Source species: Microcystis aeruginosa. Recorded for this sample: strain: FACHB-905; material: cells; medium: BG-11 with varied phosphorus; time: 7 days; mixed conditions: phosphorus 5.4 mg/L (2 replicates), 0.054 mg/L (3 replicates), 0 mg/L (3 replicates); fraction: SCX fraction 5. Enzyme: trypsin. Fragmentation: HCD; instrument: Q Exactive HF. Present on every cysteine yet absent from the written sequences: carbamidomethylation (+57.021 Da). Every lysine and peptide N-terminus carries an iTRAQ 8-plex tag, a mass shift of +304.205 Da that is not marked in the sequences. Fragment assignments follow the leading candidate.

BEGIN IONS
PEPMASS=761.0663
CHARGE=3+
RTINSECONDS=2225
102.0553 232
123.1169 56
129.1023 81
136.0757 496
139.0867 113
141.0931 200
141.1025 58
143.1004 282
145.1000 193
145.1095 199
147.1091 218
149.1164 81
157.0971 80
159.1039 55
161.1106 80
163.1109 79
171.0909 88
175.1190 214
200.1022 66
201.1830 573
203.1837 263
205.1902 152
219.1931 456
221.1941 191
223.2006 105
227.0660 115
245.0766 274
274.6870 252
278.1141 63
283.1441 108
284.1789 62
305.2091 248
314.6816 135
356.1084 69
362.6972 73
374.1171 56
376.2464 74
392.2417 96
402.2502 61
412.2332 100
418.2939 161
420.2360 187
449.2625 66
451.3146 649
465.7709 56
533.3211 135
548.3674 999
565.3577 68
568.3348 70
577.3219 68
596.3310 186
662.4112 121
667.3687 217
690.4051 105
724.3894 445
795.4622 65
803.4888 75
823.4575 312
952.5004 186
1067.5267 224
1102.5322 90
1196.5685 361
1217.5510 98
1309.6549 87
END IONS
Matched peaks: 451.3146 y1 +K; 548.3674 y2 +P; 274.6870 y2++; 662.4112 y3 +N; 392.2417 b1 +S; 449.2625 b2 +G; 596.3310 b3 +F; 667.3687 b4 +A; 724.3894 b5 +G; 823.4575 b6 +V; 952.5004 b7 +E; 1067.5267 b8 +N(+0.98); 1196.5685 b9 +E; 1309.6549 b10 +L; 568.3348 a3; 795.4622 a6; 129.1023 int. GV-CO; 157.0971 int. GV; 227.0660 int. EN(+0.98)-H2O; 245.0766 int. EN(+0.98); 278.1141 int. YN; 356.1084 int. EN(+0.98)E-H2O; 374.1171 int. EN(+0.98)E; 102.0553 immonium E; 136.0757 immonium Y; 305.2091 whole tag
Proposed peptide: SGFAGVEN(+0.98)ELFYNPK [firm]
PTMs: deamidation on N8
Cleavages seen: 13 of 14
Source protein: NAD(P) transhydrogenase subunit beta (pntB, B0JL21)
Species: Microcystis aeruginosa
Observed mass: 2280.177 Da